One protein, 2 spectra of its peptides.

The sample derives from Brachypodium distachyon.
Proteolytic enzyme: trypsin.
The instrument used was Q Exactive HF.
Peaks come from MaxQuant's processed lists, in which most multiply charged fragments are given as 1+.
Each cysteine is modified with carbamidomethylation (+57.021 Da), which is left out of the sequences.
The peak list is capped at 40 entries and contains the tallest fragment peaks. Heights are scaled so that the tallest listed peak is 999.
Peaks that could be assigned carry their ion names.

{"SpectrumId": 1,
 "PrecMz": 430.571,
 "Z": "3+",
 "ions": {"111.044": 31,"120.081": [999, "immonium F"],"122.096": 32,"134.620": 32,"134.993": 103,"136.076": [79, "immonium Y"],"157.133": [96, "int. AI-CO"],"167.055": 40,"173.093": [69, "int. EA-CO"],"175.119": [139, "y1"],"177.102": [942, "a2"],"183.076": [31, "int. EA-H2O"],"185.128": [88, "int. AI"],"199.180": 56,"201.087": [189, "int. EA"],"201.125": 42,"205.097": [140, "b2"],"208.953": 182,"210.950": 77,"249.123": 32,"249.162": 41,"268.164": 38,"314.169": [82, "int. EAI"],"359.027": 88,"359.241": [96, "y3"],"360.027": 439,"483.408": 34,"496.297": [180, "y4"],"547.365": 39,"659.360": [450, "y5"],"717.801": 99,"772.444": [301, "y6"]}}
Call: GFEAIIYHIAR (high, 99%)

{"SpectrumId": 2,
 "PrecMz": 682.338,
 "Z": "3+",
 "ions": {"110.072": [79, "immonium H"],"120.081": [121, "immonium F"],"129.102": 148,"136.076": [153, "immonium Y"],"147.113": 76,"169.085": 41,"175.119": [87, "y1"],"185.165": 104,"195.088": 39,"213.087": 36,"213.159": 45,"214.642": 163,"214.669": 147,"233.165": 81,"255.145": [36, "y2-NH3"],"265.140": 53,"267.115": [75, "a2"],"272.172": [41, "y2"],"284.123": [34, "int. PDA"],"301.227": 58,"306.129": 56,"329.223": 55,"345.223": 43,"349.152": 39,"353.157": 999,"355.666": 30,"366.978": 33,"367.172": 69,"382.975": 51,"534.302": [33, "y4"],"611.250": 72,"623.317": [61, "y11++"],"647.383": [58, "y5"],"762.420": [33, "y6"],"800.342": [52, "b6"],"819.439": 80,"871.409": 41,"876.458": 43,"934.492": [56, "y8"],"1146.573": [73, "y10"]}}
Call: M[Oxidation]FPDRHVPDATDIYVPR (high, 99%)

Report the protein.
Amine oxidase domain-containing protein (BRADI_3g20677v3, A0A0Q3I6A4).

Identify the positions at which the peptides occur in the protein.
GFEAIIYHIAR (218-228), MFPDRHVPDATDIYVPR (390-406).

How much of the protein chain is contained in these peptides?
Covered residues: 28/493 (6%).